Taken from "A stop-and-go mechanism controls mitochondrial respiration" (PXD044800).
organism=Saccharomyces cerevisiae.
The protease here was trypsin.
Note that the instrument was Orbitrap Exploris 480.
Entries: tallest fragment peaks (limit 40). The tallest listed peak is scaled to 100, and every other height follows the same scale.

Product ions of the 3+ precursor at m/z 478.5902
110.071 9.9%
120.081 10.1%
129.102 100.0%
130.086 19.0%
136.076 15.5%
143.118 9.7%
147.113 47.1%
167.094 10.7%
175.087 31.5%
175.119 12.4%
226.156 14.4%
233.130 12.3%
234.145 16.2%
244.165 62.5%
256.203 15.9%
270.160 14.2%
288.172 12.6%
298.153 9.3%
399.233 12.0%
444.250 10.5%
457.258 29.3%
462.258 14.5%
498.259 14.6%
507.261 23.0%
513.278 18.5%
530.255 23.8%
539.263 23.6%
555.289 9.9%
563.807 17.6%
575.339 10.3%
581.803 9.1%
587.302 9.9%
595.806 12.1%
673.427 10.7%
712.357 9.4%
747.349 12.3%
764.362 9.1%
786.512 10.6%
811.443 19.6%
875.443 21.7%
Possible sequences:
1. RIENM[Oxidation]SKW[Oxidation]LPK, probability 90%
Modifications: oxidation on M5 and oxidation on W8
Monoisotopic mass: 1432.7497 Da
Error: -0.6 ppm
Explained intensity: 55%
Neutral mass: 1432.749 Da
Stretches of unproven order: R1-E3, M5-S6
Matched peaks:
- 129.10: y1-H2O
- 244.17: y2
- 147.11: y1
- 457.26: precursor-CH4SO^3+
- 530.26: b8-H2O^2+
- 539.26: b8^2+
- 875.44: b7
- 811.44: b7-CH4SO
- 130.09: y1-NH3
- 513.28: b4
- 226.16: y2-H2O
- 747.35: b6
- 595.81: b9^2+
- 399.23: b3